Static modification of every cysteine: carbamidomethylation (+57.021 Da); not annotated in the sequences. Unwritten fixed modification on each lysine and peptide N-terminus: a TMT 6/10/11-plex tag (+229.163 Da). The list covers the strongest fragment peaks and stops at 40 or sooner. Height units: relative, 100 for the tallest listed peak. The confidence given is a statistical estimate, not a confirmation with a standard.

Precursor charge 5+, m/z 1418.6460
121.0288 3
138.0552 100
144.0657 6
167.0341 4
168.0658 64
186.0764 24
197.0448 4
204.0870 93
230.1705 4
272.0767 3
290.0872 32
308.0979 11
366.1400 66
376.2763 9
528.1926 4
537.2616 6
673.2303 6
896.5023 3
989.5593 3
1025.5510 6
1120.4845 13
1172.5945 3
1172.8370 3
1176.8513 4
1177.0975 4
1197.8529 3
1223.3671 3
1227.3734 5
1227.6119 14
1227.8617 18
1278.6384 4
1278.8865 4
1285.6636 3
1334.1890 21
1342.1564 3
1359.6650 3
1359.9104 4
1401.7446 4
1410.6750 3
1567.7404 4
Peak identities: no assignments
Sequence: no reliable match
Precursor neutral mass: 7088.194 Da

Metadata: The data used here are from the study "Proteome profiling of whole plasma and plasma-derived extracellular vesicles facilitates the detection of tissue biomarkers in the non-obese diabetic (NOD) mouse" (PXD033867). Sample species: Mus musculus. Plasma depleted of albumin, transferrin and IgG, TMT 10-plex labelled, peptides fractionated by HiRIEF (IPG 3-10), then LC-MS/MS on Q Exactive HF. Conditions of this sample: strain: NOD; fraction: HiRIEF fraction 02. Digestion enzyme: trypsin. Fragment spectra were generated by HCD and measured on Q Exactive HF.